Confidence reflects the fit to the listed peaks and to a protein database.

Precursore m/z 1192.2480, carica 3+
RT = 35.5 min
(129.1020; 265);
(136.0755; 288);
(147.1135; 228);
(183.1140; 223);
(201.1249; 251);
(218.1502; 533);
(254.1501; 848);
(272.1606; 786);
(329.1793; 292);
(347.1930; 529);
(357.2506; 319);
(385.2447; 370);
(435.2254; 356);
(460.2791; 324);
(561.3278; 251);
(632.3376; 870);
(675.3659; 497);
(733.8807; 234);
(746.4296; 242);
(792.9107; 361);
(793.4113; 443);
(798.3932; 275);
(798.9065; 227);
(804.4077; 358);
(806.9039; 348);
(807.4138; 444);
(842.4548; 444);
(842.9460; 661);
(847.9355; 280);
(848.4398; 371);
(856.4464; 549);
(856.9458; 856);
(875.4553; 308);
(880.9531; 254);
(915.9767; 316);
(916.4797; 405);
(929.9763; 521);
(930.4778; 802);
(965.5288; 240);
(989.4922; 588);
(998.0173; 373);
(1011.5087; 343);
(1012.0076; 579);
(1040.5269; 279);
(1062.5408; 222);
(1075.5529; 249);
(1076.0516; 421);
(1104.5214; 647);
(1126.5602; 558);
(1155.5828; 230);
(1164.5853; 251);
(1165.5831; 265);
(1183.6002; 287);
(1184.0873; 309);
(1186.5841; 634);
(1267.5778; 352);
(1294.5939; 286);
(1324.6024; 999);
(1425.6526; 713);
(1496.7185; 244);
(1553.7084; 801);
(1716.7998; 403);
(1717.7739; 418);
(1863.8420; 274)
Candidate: ISALYFNRKEENFVFYGATGYDNAENTIEAK
ID confidence: 99%
Modifications: none; Molecular formula: C162H236N40O52; Precursor mass error: +4.7 ppm; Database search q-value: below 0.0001; Organism: Cellulophaga lytica; Order not shown by the fragments: I1-S2, Y5-R8, K9-F13, G17-A18
Peak identities: 129.1020 is y1-H2O | 136.0755 is immonium Y | 147.1135 is y1 | 183.1140 is b2-H2O | 201.1249 is b2 | 218.1502 is y2 | 254.1501 is b3-H2O | 272.1606 is b3 | 329.1793 is y3-H2O | 347.1930 is y3 | 357.2506 is a4 | 385.2447 is b4 | 435.2254 is internal SALY | 460.2791 is y4 | 561.3278 is y5 | 675.3659 is y6 | 798.3932 is b13-NH3++ | 804.4077 is y7 | 806.9039 is b13++ | 847.9355 is b14-NH3++ | 848.4398 is b14-NH3++ iso1 | 856.4464 is b14++ | 856.9458 is b14++ iso1 | 875.4553 is y8 | 929.9763 is b15++ | 930.4778 is b15++ iso1 | 965.5288 is b8 | 989.4922 is y9 | 1011.5087 is b16++ | 1012.0076 is b16++ iso1 | 1075.5529 is b18++ | 1076.0516 is b18++ iso1 | 1104.5214 is y10 | 1186.5841 is precursor-NH3+++ | 1267.5778 is y11 | 1324.6024 is y12 | 1425.6526 is y13 | 1553.7084 is y15 | 1716.7998 is y16 | 1863.8420 is y17

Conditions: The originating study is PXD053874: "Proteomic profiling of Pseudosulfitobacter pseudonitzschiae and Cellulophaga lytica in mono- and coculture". The study's record names Cellulophaga lytica and Pseudosulfitobacter pseudonitzschiae. The protein sample was treated with trypsin for digestion. The measurements used Orbitrap Exploris 480 as the mass spectrometer and HCD for fragmentation.